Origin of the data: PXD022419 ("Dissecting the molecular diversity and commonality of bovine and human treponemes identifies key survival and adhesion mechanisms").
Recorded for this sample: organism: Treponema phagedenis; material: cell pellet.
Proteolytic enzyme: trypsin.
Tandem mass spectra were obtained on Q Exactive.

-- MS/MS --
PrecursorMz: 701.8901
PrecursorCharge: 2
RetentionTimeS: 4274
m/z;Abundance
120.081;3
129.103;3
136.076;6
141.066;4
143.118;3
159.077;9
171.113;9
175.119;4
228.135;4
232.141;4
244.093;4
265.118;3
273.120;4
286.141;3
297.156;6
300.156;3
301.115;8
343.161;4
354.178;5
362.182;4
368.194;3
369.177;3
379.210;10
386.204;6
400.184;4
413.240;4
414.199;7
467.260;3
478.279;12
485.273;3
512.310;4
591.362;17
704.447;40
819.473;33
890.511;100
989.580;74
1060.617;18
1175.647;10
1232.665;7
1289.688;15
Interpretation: LGGN[+0.9840]AVADIIVFGR, probability 99%
Share of listed intensity explained: 87%; Observed mass: 1401.766 Da; Residues the ladder does not order: none
Peak identities: imm F (120.081), a2 (143.118), b2 (171.113), y1 (175.119), b3 (228.135), y2 (232.141), internal GN[+0.9840]A (244.093), internal N[+0.9840]AV (286.141), internal ADI (300.156), internal GGN[+0.9840]A (301.115), b4 (343.161), y3-NH3 (362.182), y3 (379.210), a5 (386.204), internal ADII (413.240), b5 (414.199), y4 (478.279), y5 (591.362), y6 (704.447), y7 (819.473), y8 (890.511), y9 (989.580), y10 (1060.617), y11 (1175.647), y12 (1232.665), y13 (1289.688)